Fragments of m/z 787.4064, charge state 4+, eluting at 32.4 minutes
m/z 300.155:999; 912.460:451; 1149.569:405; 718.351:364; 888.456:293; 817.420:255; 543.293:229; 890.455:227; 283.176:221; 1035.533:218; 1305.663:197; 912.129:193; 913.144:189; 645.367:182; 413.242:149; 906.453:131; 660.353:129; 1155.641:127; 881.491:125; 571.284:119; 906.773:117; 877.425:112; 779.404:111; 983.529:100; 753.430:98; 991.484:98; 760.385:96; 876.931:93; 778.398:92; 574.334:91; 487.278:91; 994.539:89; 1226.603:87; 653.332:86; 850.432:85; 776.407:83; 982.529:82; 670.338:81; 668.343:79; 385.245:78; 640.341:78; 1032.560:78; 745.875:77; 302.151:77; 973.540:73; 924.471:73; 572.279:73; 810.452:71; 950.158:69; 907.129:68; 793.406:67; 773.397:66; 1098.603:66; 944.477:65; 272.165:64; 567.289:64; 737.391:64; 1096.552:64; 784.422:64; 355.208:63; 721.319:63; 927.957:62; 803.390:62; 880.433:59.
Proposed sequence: AEVLPGKPYPLGATFDGQGVNFAVFSEHAK
Conf.: 99%
Close rivals: none
Mods: none; Elemental formula: C146H216N36O42; Calculated mass: 3145.5873 Da; Error: +2.9 ppm; Bonds covered: 16 of 29; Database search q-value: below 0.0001; Neutral mass: 3145.596 Da; Order not fixed by the main ion series: A1-V3, P5-K7, P8-Y9, P10-L11, G12-T14, G17-Q18, G19-V20, S26-E27, H28-K30
Matched peaks:
- y3, 355.208
- y5, 571.284
- y6, 718.351
- y7, 817.420
- y8, 888.456
- y9, 1035.533
- y10, 1149.569
- y12, 1305.663
- y12++, 653.332
- y14++, 745.875
- y15++, 803.390
- y16++, 876.931
- y19++, 991.484
- y21++, 1096.552
- y23++, 1226.603
- y26+++, 912.129
- b3, 300.155
- b4, 413.242
- b11-H2O++, 574.334
- b18-H2O++, 912.460
- a3, 272.165
- a4, 385.245
- int PGK, 283.176
- int PGKPY, 543.293
- y16++ iso1, 877.425

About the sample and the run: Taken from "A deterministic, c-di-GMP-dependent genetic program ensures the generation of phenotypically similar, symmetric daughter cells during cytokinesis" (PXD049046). The sample under study is from Myxococcus xanthus. The sample: material: cells; treatment: biotin 100 µM and cephalexin 35 µg/ml; time: 4 h; medium: 1% CTT liquid medium; extract: streptavidin enrichment of biotinylated proteins, on-bead tryptic digest. Cleaved with trypsin. Data were collected with HCD fragmentation on Orbitrap Exploris 480.